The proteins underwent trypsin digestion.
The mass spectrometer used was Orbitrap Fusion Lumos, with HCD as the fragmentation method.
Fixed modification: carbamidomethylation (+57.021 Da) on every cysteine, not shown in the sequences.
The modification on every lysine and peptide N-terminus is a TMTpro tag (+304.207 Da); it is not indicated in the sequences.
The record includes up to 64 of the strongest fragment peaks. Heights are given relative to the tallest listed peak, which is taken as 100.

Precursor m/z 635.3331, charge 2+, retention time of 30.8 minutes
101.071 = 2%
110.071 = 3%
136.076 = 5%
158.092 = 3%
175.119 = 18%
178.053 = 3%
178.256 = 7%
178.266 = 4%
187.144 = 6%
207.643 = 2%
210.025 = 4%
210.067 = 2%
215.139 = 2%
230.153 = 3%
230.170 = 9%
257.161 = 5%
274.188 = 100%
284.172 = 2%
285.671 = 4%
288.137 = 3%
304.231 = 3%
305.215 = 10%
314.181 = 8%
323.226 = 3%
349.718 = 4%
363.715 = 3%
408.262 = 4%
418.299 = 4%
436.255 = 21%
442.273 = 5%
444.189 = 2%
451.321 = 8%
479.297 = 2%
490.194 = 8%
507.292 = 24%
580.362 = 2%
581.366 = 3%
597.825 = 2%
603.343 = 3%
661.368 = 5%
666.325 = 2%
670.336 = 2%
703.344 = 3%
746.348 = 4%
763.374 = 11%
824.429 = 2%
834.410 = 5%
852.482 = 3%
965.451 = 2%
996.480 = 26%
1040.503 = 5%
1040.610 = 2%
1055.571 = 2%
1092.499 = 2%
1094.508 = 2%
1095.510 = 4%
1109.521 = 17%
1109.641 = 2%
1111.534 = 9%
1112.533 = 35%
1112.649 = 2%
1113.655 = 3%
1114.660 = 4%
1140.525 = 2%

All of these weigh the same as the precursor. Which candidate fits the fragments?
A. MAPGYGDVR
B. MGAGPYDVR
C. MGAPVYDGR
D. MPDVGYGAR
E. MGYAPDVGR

Candidate A. Matched b and y ion counts: 10 for A, 5 for B, 4 for C, 3 for D and 4 for E.

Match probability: 0.99
Identified fragments:
imm Y 136.076
y1-17 158.092
y1 175.119
y2-17 257.161
y2 274.188
intact tag 305.215
a1 408.262
b1 436.255
a2 479.297
int PGYGD 490.194
b2 507.292
b4 661.368
y6 666.325
y7-17 746.348
y7 763.374
b5 824.429
y8 834.410
b7 996.480